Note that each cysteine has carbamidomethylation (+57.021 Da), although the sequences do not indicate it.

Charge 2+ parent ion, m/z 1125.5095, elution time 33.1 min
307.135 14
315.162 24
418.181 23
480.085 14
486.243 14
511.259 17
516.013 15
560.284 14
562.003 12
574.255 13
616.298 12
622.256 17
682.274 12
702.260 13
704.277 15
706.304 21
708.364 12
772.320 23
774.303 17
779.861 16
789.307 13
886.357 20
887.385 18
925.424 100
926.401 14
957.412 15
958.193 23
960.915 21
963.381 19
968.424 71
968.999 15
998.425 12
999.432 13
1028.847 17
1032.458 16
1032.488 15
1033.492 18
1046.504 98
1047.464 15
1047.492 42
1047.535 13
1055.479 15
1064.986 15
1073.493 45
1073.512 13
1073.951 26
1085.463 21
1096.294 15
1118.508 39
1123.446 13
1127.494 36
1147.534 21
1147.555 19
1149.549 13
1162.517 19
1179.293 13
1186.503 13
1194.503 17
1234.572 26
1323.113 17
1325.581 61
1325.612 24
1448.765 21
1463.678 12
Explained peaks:
1046.504 → y9
968.424 → y17++
1073.493 → y19-NH3++
1234.572 → y11
315.162 → b3
418.181 → y3-NH3
1085.463 → b10-H2O
1147.534 → y10
1032.458 → y18++
999.432 → b9-H2O M+1
1186.503 → b11-H2O
998.425 → b9-H2O
Interpretation: SVQPCSEEVSTPQDSLAQCK (prob. 75%) or other (prob. 25%)
Measured neutral mass: 2249.004 Da

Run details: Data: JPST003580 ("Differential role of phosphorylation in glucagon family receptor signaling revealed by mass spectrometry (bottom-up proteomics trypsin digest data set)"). The sample under study is from Homo sapiens. Experimental condition: strain: FreeStyle 293-F; material: cells; treatment: vehicle (DMSO); time: 10 min. The protease here was trypsin.